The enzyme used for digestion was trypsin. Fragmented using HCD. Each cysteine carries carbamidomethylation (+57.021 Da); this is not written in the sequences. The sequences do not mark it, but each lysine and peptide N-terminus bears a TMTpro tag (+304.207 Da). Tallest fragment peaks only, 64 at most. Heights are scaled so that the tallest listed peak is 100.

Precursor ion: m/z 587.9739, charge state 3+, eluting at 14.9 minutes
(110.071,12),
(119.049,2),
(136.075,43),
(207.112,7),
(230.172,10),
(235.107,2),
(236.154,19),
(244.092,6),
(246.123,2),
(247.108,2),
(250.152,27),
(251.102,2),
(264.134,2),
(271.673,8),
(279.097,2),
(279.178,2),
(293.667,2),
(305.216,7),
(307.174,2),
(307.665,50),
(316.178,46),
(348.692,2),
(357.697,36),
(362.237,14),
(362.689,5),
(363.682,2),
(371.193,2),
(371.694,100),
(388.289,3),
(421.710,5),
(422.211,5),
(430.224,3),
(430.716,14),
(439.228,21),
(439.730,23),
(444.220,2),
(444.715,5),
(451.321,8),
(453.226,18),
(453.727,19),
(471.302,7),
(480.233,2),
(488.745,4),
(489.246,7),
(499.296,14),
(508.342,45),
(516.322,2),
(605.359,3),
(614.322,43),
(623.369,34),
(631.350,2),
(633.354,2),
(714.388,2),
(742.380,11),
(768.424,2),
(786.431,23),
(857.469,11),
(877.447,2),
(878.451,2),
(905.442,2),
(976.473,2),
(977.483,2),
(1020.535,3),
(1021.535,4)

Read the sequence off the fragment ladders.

Converting the precursor at m/z 587.9739 (3+) to neutral mass gives 1760.900 Da.

y series (read from the C-terminus; start 19.018, water plus a proton):
y1 451.321: +432.303 = K(+304.21)
y2 508.342: +57.021 = G
y3 623.369: +115.027 = D
y4 786.431: +163.062 = Y
y5 857.469: +71.038 = A
y6 1020.535: +163.066 = Y
From the last y ion up to MH+: 741.37 = a gap, left open

b series, N-terminal end first, starting from the mass of a proton (1.007):
b1 362.237: +361.230 = G with the terminal +304.21
b2 499.296: +137.059 = H
b3 614.322: +115.026 = D
b4 742.380: +128.058 = Q
b5 905.442: +163.062 = Y
b6 976.473: +71.031 = A

The peptide that matches is GHDQYAYDGK, with a calculated mass of 1760.898 Da.

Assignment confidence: 99%
Peak assignments:
451.32,y1
508.34,y2
623.37,y3
786.43,y4
857.47,y5
1020.54,y6
362.24,b1
499.30,b2
250.15,b2 2+
614.32,b3
307.67,b3 2+
742.38,b4
371.69,b4 2+
905.44,b5
453.23,b5 2+
976.47,b6
488.75,b6 2+
605.36,y3-H2O
768.42,y4-H2O
362.69,b4-H2O 2+
444.22,b5-H2O 2+
444.72,b5-NH3 2+
480.23,b6-NH3 2+
471.30,a2
714.39,a4
877.45,a5
207.11,int(YA-CO)
235.11,int(YA)
244.09,int(DQ)
251.10,int(YD-CO)
279.10,int(YD)
110.07,imm. H
136.08,imm. Y
305.22,whole tag
453.73,b5 2+ 13C
878.45,a5 13C
977.48,b6 13C
1021.54,y6 13C